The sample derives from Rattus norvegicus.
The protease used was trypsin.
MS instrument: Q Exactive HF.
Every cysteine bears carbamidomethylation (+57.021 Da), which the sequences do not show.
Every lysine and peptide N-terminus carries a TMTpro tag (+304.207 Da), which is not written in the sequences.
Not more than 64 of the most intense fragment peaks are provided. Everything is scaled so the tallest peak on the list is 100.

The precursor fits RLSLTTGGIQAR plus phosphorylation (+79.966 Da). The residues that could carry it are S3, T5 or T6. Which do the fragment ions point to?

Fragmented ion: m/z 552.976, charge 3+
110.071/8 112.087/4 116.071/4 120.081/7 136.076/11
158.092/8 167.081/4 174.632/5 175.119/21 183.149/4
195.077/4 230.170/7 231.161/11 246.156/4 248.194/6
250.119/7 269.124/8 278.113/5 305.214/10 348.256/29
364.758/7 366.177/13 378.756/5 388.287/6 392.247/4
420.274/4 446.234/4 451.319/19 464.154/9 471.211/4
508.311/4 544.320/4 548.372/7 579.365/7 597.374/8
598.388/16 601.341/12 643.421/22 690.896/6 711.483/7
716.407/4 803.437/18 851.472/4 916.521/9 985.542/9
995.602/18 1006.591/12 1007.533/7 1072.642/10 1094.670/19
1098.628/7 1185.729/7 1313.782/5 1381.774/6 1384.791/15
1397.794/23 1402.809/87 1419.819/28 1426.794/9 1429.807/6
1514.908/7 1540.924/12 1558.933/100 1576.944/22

Localization to S3 is in line with y8 at 803.437 and y9 at 916.521; localization to T5 is not. Fits S3, not T6: y8 at 803.437 and y9 at 916.521. The modification is assigned to S3: RLS[+79.9663]LTTGGIQAR.

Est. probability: 99%
Fragment ions: 112.087 R-NH3 immonium, 158.092 y1-NH3, 175.119 y1, 231.161 b1^2, 246.156 y2, 305.214 whole tag, 378.756 b4-H3PO4^2, 508.311 b7-H3PO4^2, 544.320 y5, 601.341 y6, 643.421 b3-H3PO4, 803.437 y8, 916.521 y9, 985.542 y10-H3PO4, 1072.642 b8-H3PO4, 1098.628 y11-H3PO4, 1185.729 b9-H3PO4, 1313.782 b10-H3PO4